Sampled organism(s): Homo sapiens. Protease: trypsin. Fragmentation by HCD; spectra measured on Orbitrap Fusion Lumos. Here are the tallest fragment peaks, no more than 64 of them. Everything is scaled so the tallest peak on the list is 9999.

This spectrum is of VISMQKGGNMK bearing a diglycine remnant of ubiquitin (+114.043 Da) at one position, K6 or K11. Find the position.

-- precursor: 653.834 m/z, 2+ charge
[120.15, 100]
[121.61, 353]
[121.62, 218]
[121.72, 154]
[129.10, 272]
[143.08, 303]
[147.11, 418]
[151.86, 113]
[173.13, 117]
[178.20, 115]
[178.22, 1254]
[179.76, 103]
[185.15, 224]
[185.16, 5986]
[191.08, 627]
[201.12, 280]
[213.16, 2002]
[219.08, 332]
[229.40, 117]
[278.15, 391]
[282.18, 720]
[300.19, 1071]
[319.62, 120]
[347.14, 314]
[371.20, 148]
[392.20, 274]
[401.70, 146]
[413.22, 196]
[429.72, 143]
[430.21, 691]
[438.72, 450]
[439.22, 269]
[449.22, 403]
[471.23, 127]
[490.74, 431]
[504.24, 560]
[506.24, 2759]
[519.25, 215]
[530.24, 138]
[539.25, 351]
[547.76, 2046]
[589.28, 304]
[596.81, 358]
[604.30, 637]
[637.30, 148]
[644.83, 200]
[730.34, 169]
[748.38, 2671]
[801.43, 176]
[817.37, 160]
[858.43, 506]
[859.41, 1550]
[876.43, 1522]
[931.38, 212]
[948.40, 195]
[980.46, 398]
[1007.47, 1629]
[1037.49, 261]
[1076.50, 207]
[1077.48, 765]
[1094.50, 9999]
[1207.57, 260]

K6 accounts for y1 at 147.11, y2 at 278.15 and y4 at 449.22, which K11 cannot do. Position of the modification: K6. Written out: VISMQK[GG]GGNMK.

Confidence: 0.99
Peak annotations:
129.10	y1-H2O
147.11	y1
173.13	IS-CO internal
185.16	a2
191.08	SM-CO internal
201.12	IS internal
213.16	b2
219.08	SM internal
278.15	y2
282.18	b3-H2O
300.19	b3
347.14	SMQ internal
371.20	QK[GG] internal
392.20	y3
413.22	b4-H2O
430.21	y7-NH3(2+)
438.72	y7(2+)
449.22	y4
471.23	K[GG]GGN internal
504.24	y8(2+)
506.24	y5
539.25	y9-NH3(2+)
547.76	y9(2+)
604.30	y10(2+)
644.83	precursor-H2O(2+)
748.38	y6
801.43	b6
859.41	y7-NH3
876.43	y7
1007.47	y8
1076.50	y9-H2O
1077.48	y9-NH3
1094.50	y9